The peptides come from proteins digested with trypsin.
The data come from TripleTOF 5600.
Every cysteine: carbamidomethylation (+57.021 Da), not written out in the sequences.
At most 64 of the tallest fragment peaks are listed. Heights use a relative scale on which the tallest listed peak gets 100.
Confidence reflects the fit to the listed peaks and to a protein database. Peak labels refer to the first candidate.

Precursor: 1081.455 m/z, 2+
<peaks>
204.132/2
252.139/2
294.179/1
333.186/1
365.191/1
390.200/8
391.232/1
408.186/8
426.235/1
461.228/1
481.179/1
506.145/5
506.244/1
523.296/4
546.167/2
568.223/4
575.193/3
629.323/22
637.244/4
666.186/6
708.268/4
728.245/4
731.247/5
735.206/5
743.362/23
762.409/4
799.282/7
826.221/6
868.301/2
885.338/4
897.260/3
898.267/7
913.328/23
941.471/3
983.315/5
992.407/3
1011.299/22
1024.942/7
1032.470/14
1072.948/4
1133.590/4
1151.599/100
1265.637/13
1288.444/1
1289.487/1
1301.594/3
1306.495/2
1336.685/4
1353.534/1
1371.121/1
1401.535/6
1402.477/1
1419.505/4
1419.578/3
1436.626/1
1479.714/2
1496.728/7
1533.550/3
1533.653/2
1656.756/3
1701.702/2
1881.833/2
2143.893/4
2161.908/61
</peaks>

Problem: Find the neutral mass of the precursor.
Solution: Evaluating 2 × (m/z − 1.00728) gives 2160.895 Da.

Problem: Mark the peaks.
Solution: y2 (204.132), y4 (390.200), y5 (461.228), y7 (629.323), y8 (743.362), y12 (1151.599), y13 (1265.637), y14 (1336.685), y15 (1496.728), y16 (1656.756), y18 (1881.833), y19²⁺ (1024.942), b5 (666.186), b6 (826.221), b7 (897.260), b8 (1011.299), b13 (1533.550), b15 (1701.702), y12-H2O (1133.590), y15-NH3 (1479.714), b4-H3PO4 (408.186), b5-H3PO4 (568.223), b6-H3PO4 (728.245), b7-H3PO4 (799.282), b8-H3PO4 (913.328), b11-H2O (1288.444), b12-H2O (1401.535), p-H3PO4²⁺ (1032.470), p-NH3²⁺ (1072.948), internal PTLN (426.235), internal CCAN (506.145)

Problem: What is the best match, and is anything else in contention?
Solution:
1. [Acetyl]-AS[Phospho]PQCCANPPTLNPAAGEGK | 0.99

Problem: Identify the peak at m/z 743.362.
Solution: m/z 743.362, ion y8, the last 8 residues (NPAAGEGK), charge 1+.

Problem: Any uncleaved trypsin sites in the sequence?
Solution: None.

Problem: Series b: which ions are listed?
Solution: b5, b6, b7, b8, b13 and b15.

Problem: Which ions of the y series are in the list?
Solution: y2, y4, y5, y7, y8, y12, y13, y14, y15, y16, y18 and y19.